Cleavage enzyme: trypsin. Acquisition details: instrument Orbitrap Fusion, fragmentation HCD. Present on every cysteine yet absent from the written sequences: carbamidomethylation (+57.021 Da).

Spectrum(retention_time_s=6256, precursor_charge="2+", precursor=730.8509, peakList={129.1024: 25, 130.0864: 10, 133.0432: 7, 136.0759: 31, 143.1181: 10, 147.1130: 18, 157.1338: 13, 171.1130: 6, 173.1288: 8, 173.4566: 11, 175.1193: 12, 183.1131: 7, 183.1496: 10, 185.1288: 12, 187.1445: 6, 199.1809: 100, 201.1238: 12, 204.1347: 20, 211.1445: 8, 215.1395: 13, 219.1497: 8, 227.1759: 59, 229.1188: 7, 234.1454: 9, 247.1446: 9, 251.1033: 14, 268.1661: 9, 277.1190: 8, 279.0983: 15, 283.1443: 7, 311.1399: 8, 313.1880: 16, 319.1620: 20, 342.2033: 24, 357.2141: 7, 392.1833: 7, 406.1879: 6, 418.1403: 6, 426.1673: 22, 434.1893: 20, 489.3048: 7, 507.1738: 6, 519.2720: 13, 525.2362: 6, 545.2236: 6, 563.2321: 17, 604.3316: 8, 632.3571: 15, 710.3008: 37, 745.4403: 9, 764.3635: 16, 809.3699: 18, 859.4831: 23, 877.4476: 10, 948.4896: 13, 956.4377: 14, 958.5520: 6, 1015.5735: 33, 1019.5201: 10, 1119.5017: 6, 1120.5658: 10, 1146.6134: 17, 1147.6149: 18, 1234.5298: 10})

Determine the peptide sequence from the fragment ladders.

The neutral mass of the precursor (m/z 730.8509, 2+) is 1459.687 Da.

y series read C-terminus first; origin at water plus a proton (19.018):
y1 147.1130: +128.0952 = K
y2 204.1347: +57.0217 = G
y3 319.1620: +115.0273 = D
y4 434.1893: +115.0273 = D
y5 563.2321: +129.0428 = E
y6 710.3008: +147.0687 = F
y7 809.3699: +99.0691 = V
y8 956.4377: +147.0678 = F
y9 1119.5017: +163.0640 = Y
y10 1234.5298: +115.0281 = D
From the last y ion up to MH+: 226.16 = a mass that would fit L/I + L/I

The b ions, taken from the N-terminus, build up from a proton (1.007):
b2 227.1759: +226.1686 = a mass that would fit L/I + L/I
b3 342.2033: +115.0274 = D

What the steps support is [226.1686]DYFVFEDDGK; they leave the rest open.

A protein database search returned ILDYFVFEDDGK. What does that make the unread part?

226.1686 Da is IL, whose residues add up to 226.168.
The whole peptide comes to 1459.687 Da, against 1459.687 measured.

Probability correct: 99%
Fragment ions: y1-H2O = 129.1024, y1-NH3 = 130.0864, imm(Y) = 136.0759, y1 = 147.1130, a2 = 199.1809, int. LD-CO = 201.1238, y2 = 204.1347, int. FV-CO = 219.1497, b2 = 227.1759, int. LD = 229.1188, int. FV = 247.1446, int. DY-CO = 251.1033, int. FE = 277.1190, int. DY = 279.0983, int. YF-CO = 283.1443, int. YF = 311.1399, y3 = 319.1620, b3 = 342.2033, int. LDY = 392.1833, int. DYF = 426.1673, y4 = 434.1893, int. FEDD = 507.1738, int. DYFV = 525.2362, y5-H2O = 545.2236, y5 = 563.2321, y6 = 710.3008, y7 = 809.3699, y8 = 956.4377, y9 = 1119.5017, y10 = 1234.5298